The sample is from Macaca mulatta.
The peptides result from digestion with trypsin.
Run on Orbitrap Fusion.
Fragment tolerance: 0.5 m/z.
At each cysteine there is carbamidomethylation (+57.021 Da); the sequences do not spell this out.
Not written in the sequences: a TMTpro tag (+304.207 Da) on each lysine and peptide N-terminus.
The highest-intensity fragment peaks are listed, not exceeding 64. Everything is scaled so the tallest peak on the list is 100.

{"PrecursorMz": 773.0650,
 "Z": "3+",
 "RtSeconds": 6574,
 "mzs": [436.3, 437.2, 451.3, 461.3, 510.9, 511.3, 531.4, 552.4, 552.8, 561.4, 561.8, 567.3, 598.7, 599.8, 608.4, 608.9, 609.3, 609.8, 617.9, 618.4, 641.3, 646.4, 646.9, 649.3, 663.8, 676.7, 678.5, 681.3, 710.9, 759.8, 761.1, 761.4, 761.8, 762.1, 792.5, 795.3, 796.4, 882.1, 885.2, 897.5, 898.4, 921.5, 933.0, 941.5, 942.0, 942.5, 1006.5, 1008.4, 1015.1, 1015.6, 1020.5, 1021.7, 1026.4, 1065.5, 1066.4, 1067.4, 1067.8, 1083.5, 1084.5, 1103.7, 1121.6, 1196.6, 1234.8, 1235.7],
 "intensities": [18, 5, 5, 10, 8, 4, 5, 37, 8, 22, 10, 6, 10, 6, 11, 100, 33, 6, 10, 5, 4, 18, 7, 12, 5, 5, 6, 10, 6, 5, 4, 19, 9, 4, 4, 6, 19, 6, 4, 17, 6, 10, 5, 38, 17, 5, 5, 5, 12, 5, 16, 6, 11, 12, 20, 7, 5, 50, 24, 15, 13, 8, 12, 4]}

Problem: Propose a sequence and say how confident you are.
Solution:
1) ILFNEVTIGETDNMFNR (very high)

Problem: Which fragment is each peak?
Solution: y3 at 436.3, y3+i at 437.2, b5^2 at 461.3, b6^2 at 510.9, b2 at 531.4, b7^2 at 561.4, y4 at 567.3, y10^2 at 598.7, b8-18^2 at 608.9, b8^2 at 617.9, b9^2 at 646.4, y11^2 at 649.3, b3 at 678.5, y5 at 681.3, b10^2 at 710.9, b11^2 at 761.4, b4 at 792.5, y6 at 796.4, y7 at 897.5, y7+i at 898.4, b5 at 921.5, b14^2 at 941.5, y8-18 at 1008.4, b15^2 at 1015.1, b6 at 1020.5, b6+i at 1021.7, y8 at 1026.4, y9-18 at 1065.5, y9-17 at 1066.4, y9-17+i at 1067.4, y9 at 1083.5, y9+i at 1084.5, b7-18 at 1103.7, b7 at 1121.6, y10 at 1196.6, b8 at 1234.8, b8+i at 1235.7

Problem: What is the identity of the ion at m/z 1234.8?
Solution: For m/z 1234.8, the assignment is b8: the first 8 residues (ILFNEVTI), charge 1+.

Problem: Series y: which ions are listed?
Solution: y3, y4, y5, y6, y7, y8, y9, y10 and y11.

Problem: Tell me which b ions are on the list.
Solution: b2, b3, b4, b5, b6, b7, b8, b9, b10, b11, b14 and b15.